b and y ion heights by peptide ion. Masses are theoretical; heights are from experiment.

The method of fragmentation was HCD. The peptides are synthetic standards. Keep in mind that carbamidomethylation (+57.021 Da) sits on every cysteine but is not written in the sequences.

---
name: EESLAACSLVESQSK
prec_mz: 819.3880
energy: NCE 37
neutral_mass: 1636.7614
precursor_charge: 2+
peak_list:
  147.113: 140  # y1
  234.145: 440  # y2
  259.092: 509  # b2
  346.124: 430  # b3
  362.203: 190  # y3
  449.235: 999  # y4
  459.209: 30  # b4
  530.246: 50  # b5
  578.278: 819  # y5
  677.346: 529  # y6
  790.430: 220  # y7
  877.463: 380  # y8
  1037.493: 390  # y9
  1108.530: 470  # y10
  1179.567: 340  # y11
  1292.651: 40  # y12
  1379.683: 50  # y13
  1404.631: 30  # b13

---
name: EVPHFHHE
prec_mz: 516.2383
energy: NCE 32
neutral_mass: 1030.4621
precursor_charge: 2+
peak_list:
  148.060: 40  # y1
  229.118: 90  # b2
  285.119: 430  # y2
  353.656: 320  # y5²⁺
  402.183: 999  # y6²⁺
  422.178: 250  # y3
  442.712: 30  # b7²⁺
  451.717: 50  # y7²⁺
  569.247: 310  # y4
  706.306: 220  # y5
  803.358: 509  # y6

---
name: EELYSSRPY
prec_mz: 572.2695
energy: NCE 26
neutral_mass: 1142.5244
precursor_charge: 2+
peak_list:
  259.092: 380  # b2
  279.134: 150  # y2
  372.177: 140  # b3
  386.685: 90  # y6²⁺
  435.235: 60  # y3
  443.227: 60  # y7²⁺
  522.267: 250  # y4
  535.240: 20  # b4
  609.299: 999  # y5
  772.362: 649  # y6
  865.405: 50  # b7
  885.446: 300  # y7

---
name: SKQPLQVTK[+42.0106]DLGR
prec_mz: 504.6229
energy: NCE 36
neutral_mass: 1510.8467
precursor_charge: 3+
peak_list:
  175.119: 120  # y1
  216.134: 240  # b2
  232.140: 150  # y2
  277.668: 30  # b5²⁺
  315.682: 60  # y5²⁺
  341.698: 40  # b6²⁺
  344.193: 310  # b3
  345.224: 649  # y3
  366.206: 90  # y6²⁺
  391.232: 10  # b7²⁺
  441.246: 120  # b4
  460.251: 609  # y4
  536.311: 60  # y9²⁺
  554.330: 190  # b5
  630.357: 579  # y5
  682.388: 150  # b6
  731.405: 999  # y6
  781.457: 50  # b7
  830.473: 509  # y7
  882.504: 20  # b8
  958.532: 130  # y8
  1071.616: 50  # y9

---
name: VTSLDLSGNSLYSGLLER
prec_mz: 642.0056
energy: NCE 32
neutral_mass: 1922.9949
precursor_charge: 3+
peak_list:
  175.119: 210  # y1
  201.123: 300  # b2
  288.155: 30  # b3
  294.179: 10  # y5²⁺
  304.162: 60  # y2
  337.695: 10  # y6²⁺
  401.239: 20  # b4
  417.246: 170  # y3
  419.227: 30  # y7²⁺
  516.266: 60  # b5
  530.330: 80  # y4
  576.306: 10  # y10²⁺
  587.351: 430  # y5
  674.383: 909  # y6
  773.404: 30  # b8
  837.446: 999  # y7
  887.447: 50  # b9
  950.531: 80  # y8
  974.479: 60  # b10
  1037.563: 60  # y9
  1087.563: 30  # b11
  1151.605: 20  # y10
  1295.659: 20  # y12

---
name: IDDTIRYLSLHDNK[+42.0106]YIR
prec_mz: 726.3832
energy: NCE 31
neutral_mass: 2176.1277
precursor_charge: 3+
peak_list:
  175.119: 200  # y1
  229.118: 70  # b2
  451.266: 60  # y3
  494.254: 999  # y7²⁺
  550.796: 140  # y8²⁺
  621.372: 60  # y4
  664.354: 120  # b11²⁺
  714.378: 80  # b6
  721.867: 170  # b12²⁺
  735.415: 460  # y5
  778.889: 70  # b13²⁺
  810.436: 50  # y12²⁺
  850.442: 919  # y6
  863.942: 130  # b14²⁺
  877.441: 50  # b7
  917.502: 190  # y14²⁺
  945.473: 240  # b15²⁺
  975.016: 440  # y15²⁺
  987.501: 440  # y7
  990.525: 60  # b8
  1002.015: 60  # b16²⁺
  1032.529: 889  # y16²⁺
  1077.557: 300  # b9
  1187.617: 60  # y9
  1190.642: 669  # b10

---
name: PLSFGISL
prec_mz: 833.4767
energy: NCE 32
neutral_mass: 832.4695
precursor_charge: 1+
peak_list:
  211.144: 490  # b2
  219.134: 220  # y2
  298.176: 999  # b3
  445.245: 150  # b4
  502.266: 889  # b5
  536.308: 150  # y5
  615.350: 519  # b6
  702.382: 250  # b7

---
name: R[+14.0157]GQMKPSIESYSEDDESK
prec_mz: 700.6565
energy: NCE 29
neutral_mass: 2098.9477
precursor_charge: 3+
peak_list:
  147.113: 80  # y1
  234.145: 569  # y2
  356.700: 270  # b6²⁺
  363.187: 110  # y3
  456.758: 360  # b8²⁺
  478.214: 320  # y4
  487.245: 470  # b4
  521.279: 619  # b9²⁺
  564.795: 170  # b10²⁺
  593.241: 140  # y5
  615.340: 789  # b5
  646.327: 400  # b11²⁺
  722.284: 130  # y6
  743.315: 559  # y13²⁺
  754.364: 240  # b13²⁺
  809.316: 729  # y7
  811.878: 509  # b14²⁺
  869.391: 509  # b15²⁺
  933.912: 659  # b16²⁺
  972.379: 470  # y8
  977.428: 130  # b17²⁺
  1059.411: 999  # y9
  1188.454: 779  # y10
  1485.623: 150  # y13